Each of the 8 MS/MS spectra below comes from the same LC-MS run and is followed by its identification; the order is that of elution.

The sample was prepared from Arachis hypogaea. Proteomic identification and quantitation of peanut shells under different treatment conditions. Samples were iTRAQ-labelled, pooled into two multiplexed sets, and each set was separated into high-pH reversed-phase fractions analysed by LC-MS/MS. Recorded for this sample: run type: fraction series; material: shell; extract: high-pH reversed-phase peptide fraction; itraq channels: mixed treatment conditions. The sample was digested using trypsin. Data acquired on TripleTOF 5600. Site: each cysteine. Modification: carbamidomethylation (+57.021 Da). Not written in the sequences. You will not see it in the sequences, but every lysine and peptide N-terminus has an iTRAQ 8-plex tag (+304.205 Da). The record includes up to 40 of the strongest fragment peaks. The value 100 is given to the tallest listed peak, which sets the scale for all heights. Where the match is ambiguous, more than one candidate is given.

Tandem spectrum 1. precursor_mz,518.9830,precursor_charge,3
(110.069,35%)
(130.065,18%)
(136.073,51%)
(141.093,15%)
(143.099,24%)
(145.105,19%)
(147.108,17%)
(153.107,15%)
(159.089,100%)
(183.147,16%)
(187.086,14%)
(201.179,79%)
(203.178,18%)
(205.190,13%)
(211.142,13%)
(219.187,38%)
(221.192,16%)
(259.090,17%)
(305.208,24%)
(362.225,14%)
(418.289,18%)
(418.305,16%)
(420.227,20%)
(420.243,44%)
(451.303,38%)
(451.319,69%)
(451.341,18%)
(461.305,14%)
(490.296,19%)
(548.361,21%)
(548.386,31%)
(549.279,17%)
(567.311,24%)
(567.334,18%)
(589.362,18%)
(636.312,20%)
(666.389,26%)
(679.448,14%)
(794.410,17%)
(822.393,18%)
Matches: {"DFVPIEVK": "98%"}
Calculated mass: 1553.9279 Da; Species: Arachis hypogaea; Measured neutral mass: 1553.927 Da
Fragment annotation:
(110.069,35%) (unassigned)
(130.065,18%) (unassigned)
(136.073,51%) (unassigned)
(141.093,15%) (unassigned)
(143.099,24%) (unassigned)
(145.105,19%) (unassigned)
(147.108,17%) (unassigned)
(153.107,15%) (unassigned)
(159.089,100%) (unassigned)
(183.147,16%) (unassigned)
(187.086,14%) (unassigned)
(201.179,79%) (unassigned)
(203.178,18%) (unassigned)
(205.190,13%) (unassigned)
(211.142,13%) (unassigned)
(219.187,38%) (unassigned)
(221.192,16%) (unassigned)
(259.090,17%) (unassigned)
(305.208,24%) (unassigned)
(362.225,14%) (unassigned)
(418.289,18%) (unassigned)
(418.305,16%) (unassigned)
(420.227,20%) (unassigned)
(420.243,44%) (b1)
(451.303,38%) (unassigned)
(451.319,69%) (y1)
(451.341,18%) (unassigned)
(461.305,14%) (unassigned)
(490.296,19%) (unassigned)
(548.361,21%) (unassigned)
(548.386,31%) (unassigned)
(549.279,17%) (unassigned)
(567.311,24%) (b2)
(567.334,18%) (unassigned)
(589.362,18%) (unassigned)
(636.312,20%) (unassigned)
(666.389,26%) (b3)
(679.448,14%) (unassigned)
(794.410,17%) (unassigned)
(822.393,18%) (unassigned)

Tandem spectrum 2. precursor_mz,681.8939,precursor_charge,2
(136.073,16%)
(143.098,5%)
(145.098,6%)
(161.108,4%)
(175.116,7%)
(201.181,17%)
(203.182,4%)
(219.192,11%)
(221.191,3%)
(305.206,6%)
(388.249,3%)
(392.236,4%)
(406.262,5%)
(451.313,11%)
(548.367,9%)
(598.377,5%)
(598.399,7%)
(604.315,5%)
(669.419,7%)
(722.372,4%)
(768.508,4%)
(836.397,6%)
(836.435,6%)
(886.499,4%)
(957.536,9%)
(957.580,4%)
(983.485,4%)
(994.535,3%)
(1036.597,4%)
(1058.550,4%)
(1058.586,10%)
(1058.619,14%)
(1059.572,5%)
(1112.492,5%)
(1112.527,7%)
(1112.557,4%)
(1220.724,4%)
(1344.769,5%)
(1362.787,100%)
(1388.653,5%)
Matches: {"TAEEVAALVR": "90%"}
Calculated mass: 1361.7821 Da; Species: Arachis hypogaea; Measured neutral mass: 1361.773 Da
Fragment annotation:
(136.073,16%) (unassigned)
(143.098,5%) (unassigned)
(145.098,6%) (unassigned)
(161.108,4%) (unassigned)
(175.116,7%) (y1)
(201.181,17%) (unassigned)
(203.182,4%) (unassigned)
(219.192,11%) (unassigned)
(221.191,3%) (unassigned)
(305.206,6%) (unassigned)
(388.249,3%) (unassigned)
(392.236,4%) (unassigned)
(406.262,5%) (b1)
(451.313,11%) (unassigned)
(548.367,9%) (unassigned)
(598.377,5%) (unassigned)
(598.399,7%) (unassigned)
(604.315,5%) (unassigned)
(669.419,7%) (unassigned)
(722.372,4%) (unassigned)
(768.508,4%) (unassigned)
(836.397,6%) (unassigned)
(836.435,6%) (unassigned)
(886.499,4%) (y8)
(957.536,9%) (y9)
(957.580,4%) (unassigned)
(983.485,4%) (unassigned)
(994.535,3%) (unassigned)
(1036.597,4%) (unassigned)
(1058.550,4%) (unassigned)
(1058.586,10%) (unassigned)
(1058.619,14%) (unassigned)
(1059.572,5%) (unassigned)
(1112.492,5%) (unassigned)
(1112.527,7%) (unassigned)
(1112.557,4%) (unassigned)
(1220.724,4%) (unassigned)
(1344.769,5%) (unassigned)
(1362.787,100%) (prec)
(1388.653,5%) (unassigned)

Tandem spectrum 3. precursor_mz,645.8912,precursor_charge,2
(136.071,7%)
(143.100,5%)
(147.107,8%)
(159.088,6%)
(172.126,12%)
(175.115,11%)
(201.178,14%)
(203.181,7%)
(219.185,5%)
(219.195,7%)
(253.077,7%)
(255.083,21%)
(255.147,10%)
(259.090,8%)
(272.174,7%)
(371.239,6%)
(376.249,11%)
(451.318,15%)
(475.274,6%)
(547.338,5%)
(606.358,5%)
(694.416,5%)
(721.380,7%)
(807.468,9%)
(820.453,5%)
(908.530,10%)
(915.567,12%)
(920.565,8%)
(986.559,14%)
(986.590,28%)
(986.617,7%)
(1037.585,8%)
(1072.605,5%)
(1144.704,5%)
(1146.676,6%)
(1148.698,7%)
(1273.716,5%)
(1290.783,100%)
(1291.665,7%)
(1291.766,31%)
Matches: {"AGNLFIVPR": "90%"}
Calculated mass: 1289.7763 Da; Measured neutral mass: 1289.768 Da
Fragment annotation:
(136.071,7%) (unassigned)
(143.100,5%) (unassigned)
(147.107,8%) (unassigned)
(159.088,6%) (unassigned)
(172.126,12%) (unassigned)
(175.115,11%) (unassigned)
(201.178,14%) (unassigned)
(203.181,7%) (unassigned)
(219.185,5%) (unassigned)
(219.195,7%) (unassigned)
(253.077,7%) (unassigned)
(255.083,21%) (unassigned)
(255.147,10%) (y2-NH3)
(259.090,8%) (unassigned)
(272.174,7%) (y2)
(371.239,6%) (y3)
(376.249,11%) (b1)
(451.318,15%) (unassigned)
(475.274,6%) (unassigned)
(547.338,5%) (unassigned)
(606.358,5%) (unassigned)
(694.416,5%) (unassigned)
(721.380,7%) (unassigned)
(807.468,9%) (b5)
(820.453,5%) (unassigned)
(908.530,10%) (unassigned)
(915.567,12%) (unassigned)
(920.565,8%) (b6)
(986.559,14%) (unassigned)
(986.590,28%) (unassigned)
(986.617,7%) (unassigned)
(1037.585,8%) (unassigned)
(1072.605,5%) (unassigned)
(1144.704,5%) (unassigned)
(1146.676,6%) (unassigned)
(1148.698,7%) (unassigned)
(1273.716,5%) (unassigned)
(1290.783,100%) (prec)
(1291.665,7%) (unassigned)
(1291.766,31%) (unassigned)

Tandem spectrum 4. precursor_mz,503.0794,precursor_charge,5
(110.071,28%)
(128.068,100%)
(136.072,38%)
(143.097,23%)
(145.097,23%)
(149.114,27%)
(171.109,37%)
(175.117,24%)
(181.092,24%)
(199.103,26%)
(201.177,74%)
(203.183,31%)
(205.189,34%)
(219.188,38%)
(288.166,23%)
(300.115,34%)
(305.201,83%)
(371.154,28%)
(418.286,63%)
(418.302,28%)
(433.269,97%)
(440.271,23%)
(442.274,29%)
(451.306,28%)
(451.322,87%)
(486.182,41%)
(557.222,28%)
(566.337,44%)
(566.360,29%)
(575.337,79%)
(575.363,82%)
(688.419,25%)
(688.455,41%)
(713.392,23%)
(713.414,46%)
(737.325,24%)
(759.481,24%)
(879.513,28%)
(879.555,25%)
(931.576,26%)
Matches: {"QAALATAPSDADAPTIFDK": "90%"}
Calculated mass: 2510.3478 Da; Measured neutral mass: 2510.361 Da
Fragment annotation:
(110.071,28%) (unassigned)
(128.068,100%) (unassigned)
(136.072,38%) (unassigned)
(143.097,23%) (unassigned)
(145.097,23%) (unassigned)
(149.114,27%) (unassigned)
(171.109,37%) (unassigned)
(175.117,24%) (unassigned)
(181.092,24%) (unassigned)
(199.103,26%) (unassigned)
(201.177,74%) (unassigned)
(203.183,31%) (unassigned)
(205.189,34%) (unassigned)
(219.188,38%) (unassigned)
(288.166,23%) (unassigned)
(300.115,34%) (internal PSD)
(305.201,83%) (unassigned)
(371.154,28%) (internal APSD)
(418.286,63%) (unassigned)
(418.302,28%) (unassigned)
(433.269,97%) (b1)
(440.271,23%) (unassigned)
(442.274,29%) (unassigned)
(451.306,28%) (unassigned)
(451.322,87%) (y1)
(486.182,41%) (internal PSDAD)
(557.222,28%) (unassigned)
(566.337,44%) (y2)
(566.360,29%) (unassigned)
(575.337,79%) (b3)
(575.363,82%) (unassigned)
(688.419,25%) (b4)
(688.455,41%) (unassigned)
(713.392,23%) (unassigned)
(713.414,46%) (y3)
(737.325,24%) (unassigned)
(759.481,24%) (b5)
(879.513,28%) (unassigned)
(879.555,25%) (unassigned)
(931.576,26%) (unassigned)

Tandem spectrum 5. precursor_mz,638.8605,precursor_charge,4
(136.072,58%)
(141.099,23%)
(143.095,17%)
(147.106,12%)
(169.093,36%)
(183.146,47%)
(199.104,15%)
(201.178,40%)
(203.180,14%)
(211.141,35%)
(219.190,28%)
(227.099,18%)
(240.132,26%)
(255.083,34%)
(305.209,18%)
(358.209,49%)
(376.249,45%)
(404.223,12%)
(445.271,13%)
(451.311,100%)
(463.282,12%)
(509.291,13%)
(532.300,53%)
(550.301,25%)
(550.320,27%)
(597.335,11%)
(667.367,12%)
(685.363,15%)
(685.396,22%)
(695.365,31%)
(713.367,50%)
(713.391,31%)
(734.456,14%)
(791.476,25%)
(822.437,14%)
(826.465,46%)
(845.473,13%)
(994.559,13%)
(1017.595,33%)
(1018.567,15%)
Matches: {"ASSYIPAAPIFLPEGPWK": "99%"}
Calculated mass: 2551.4300 Da; Measured neutral mass: 2551.413 Da
Fragment annotation:
(136.072,58%) (unassigned)
(141.099,23%) (unassigned)
(143.095,17%) (unassigned)
(147.106,12%) (unassigned)
(169.093,36%) (unassigned)
(183.146,47%) (unassigned)
(199.104,15%) (unassigned)
(201.178,40%) (unassigned)
(203.180,14%) (unassigned)
(211.141,35%) (unassigned)
(219.190,28%) (unassigned)
(227.099,18%) (unassigned)
(240.132,26%) (unassigned)
(255.083,34%) (unassigned)
(305.209,18%) (unassigned)
(358.209,49%) (unassigned)
(376.249,45%) (b1)
(404.223,12%) (unassigned)
(445.271,13%) (b2-H2O)
(451.311,100%) (y1)
(463.282,12%) (b2)
(509.291,13%) (y6++)
(532.300,53%) (b3-H2O)
(550.301,25%) (unassigned)
(550.320,27%) (b3)
(597.335,11%) (unassigned)
(667.367,12%) (unassigned)
(685.363,15%) (unassigned)
(685.396,22%) (unassigned)
(695.365,31%) (b4-H2O)
(713.367,50%) (b4)
(713.391,31%) (unassigned)
(734.456,14%) (y3)
(791.476,25%) (y4)
(822.437,14%) (unassigned)
(826.465,46%) (b5)
(845.473,13%) (unassigned)
(994.559,13%) (b7)
(1017.595,33%) (unassigned)
(1018.567,15%) (unassigned)

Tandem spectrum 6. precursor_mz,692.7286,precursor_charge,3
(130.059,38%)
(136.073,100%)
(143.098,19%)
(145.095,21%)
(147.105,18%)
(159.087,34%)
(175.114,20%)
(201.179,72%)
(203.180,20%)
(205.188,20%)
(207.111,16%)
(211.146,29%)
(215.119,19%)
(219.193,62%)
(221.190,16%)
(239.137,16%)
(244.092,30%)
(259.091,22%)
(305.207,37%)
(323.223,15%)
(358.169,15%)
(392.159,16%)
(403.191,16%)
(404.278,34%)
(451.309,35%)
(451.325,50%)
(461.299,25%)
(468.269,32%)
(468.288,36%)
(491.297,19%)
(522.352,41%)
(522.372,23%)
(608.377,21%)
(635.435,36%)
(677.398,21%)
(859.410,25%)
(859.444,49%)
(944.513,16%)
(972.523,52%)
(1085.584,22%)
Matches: {"YYNNLINELLAK": "99%"}
Calculated mass: 2075.1876 Da; Measured neutral mass: 2075.164 Da
Fragment annotation:
(130.059,38%) (unassigned)
(136.073,100%) (imm Y)
(143.098,19%) (unassigned)
(145.095,21%) (unassigned)
(147.105,18%) (unassigned)
(159.087,34%) (unassigned)
(175.114,20%) (unassigned)
(201.179,72%) (unassigned)
(203.180,20%) (unassigned)
(205.188,20%) (unassigned)
(207.111,16%) (unassigned)
(211.146,29%) (unassigned)
(215.119,19%) (unassigned)
(219.193,62%) (unassigned)
(221.190,16%) (unassigned)
(239.137,16%) (unassigned)
(244.092,30%) (unassigned)
(259.091,22%) (unassigned)
(305.207,37%) (unassigned)
(323.223,15%) (unassigned)
(358.169,15%) (unassigned)
(392.159,16%) (unassigned)
(403.191,16%) (unassigned)
(404.278,34%) (unassigned)
(451.309,35%) (unassigned)
(451.325,50%) (y1)
(461.299,25%) (unassigned)
(468.269,32%) (b1)
(468.288,36%) (unassigned)
(491.297,19%) (unassigned)
(522.352,41%) (y2)
(522.372,23%) (unassigned)
(608.377,21%) (unassigned)
(635.435,36%) (y3)
(677.398,21%) (unassigned)
(859.410,25%) (b4)
(859.444,49%) (unassigned)
(944.513,16%) (a5)
(972.523,52%) (b5)
(1085.584,22%) (b6)

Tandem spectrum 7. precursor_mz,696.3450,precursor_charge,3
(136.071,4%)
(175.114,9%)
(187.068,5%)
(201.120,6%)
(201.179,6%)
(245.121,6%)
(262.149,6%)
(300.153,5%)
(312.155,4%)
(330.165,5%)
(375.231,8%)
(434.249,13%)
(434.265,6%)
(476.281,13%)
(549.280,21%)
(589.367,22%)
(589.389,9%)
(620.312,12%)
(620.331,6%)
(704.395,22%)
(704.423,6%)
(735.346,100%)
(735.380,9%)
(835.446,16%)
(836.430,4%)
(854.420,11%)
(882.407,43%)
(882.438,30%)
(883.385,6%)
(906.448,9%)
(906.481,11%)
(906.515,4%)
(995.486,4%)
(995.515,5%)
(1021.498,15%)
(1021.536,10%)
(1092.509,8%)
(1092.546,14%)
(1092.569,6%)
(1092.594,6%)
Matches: {"EDADFLADAMDLTLSR": "99%"}
Calculated mass: 2086.0195 Da; Species: Arachis hypogaea; Measured neutral mass: 2086.013 Da
Fragment annotation:
(136.071,4%) (unassigned)
(175.114,9%) (unassigned)
(187.068,5%) (unassigned)
(201.120,6%) (internal LS)
(201.179,6%) (unassigned)
(245.121,6%) (y2-NH3)
(262.149,6%) (y2)
(300.153,5%) (internal LAD)
(312.155,4%) (internal DLT-H2O)
(330.165,5%) (internal DLT)
(375.231,8%) (y3)
(434.249,13%) (b1)
(434.265,6%) (unassigned)
(476.281,13%) (y4)
(549.280,21%) (b2)
(589.367,22%) (y5)
(589.389,9%) (unassigned)
(620.312,12%) (b3)
(620.331,6%) (unassigned)
(704.395,22%) (y6)
(704.423,6%) (unassigned)
(735.346,100%) (b4)
(735.380,9%) (unassigned)
(835.446,16%) (y7)
(836.430,4%) (unassigned)
(854.420,11%) (a5)
(882.407,43%) (b5)
(882.438,30%) (unassigned)
(883.385,6%) (unassigned)
(906.448,9%) (unassigned)
(906.481,11%) (y8)
(906.515,4%) (unassigned)
(995.486,4%) (b6)
(995.515,5%) (unassigned)
(1021.498,15%) (y9)
(1021.536,10%) (unassigned)
(1092.509,8%) (unassigned)
(1092.546,14%) (y10)
(1092.569,6%) (unassigned)
(1092.594,6%) (unassigned)

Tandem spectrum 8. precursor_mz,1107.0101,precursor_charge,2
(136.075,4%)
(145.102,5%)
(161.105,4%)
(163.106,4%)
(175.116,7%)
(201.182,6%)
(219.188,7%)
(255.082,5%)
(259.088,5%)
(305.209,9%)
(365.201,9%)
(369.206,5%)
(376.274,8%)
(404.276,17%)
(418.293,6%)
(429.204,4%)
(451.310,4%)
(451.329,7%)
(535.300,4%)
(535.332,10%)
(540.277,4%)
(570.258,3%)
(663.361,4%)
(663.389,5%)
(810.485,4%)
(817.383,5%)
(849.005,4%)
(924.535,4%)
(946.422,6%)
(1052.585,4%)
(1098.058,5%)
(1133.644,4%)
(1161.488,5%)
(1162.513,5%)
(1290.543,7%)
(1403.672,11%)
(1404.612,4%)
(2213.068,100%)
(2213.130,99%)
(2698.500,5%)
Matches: {"VMQFLESQEYNMFSR": "99%"}
Calculated mass: 2212.0600 Da; Measured neutral mass: 2212.006 Da
Fragment annotation:
(136.075,4%) (imm Y)
(145.102,5%) (unassigned)
(161.105,4%) (unassigned)
(163.106,4%) (unassigned)
(175.116,7%) (y1)
(201.182,6%) (unassigned)
(219.188,7%) (unassigned)
(255.082,5%) (unassigned)
(259.088,5%) (unassigned)
(305.209,9%) (unassigned)
(365.201,9%) (unassigned)
(369.206,5%) (unassigned)
(376.274,8%) (unassigned)
(404.276,17%) (b1)
(418.293,6%) (unassigned)
(429.204,4%) (unassigned)
(451.310,4%) (unassigned)
(451.329,7%) (unassigned)
(535.300,4%) (unassigned)
(535.332,10%) (b2)
(540.277,4%) (unassigned)
(570.258,3%) (unassigned)
(663.361,4%) (unassigned)
(663.389,5%) (b3)
(810.485,4%) (unassigned)
(817.383,5%) (unassigned)
(849.005,4%) (unassigned)
(924.535,4%) (unassigned)
(946.422,6%) (y7)
(1052.585,4%) (b6)
(1098.058,5%) (unassigned)
(1133.644,4%) (unassigned)
(1161.488,5%) (y9)
(1162.513,5%) (unassigned)
(1290.543,7%) (y10)
(1403.672,11%) (unassigned)
(1404.612,4%) (unassigned)
(2213.068,100%) (prec)
(2213.130,99%) (unassigned)
(2698.500,5%) (unassigned)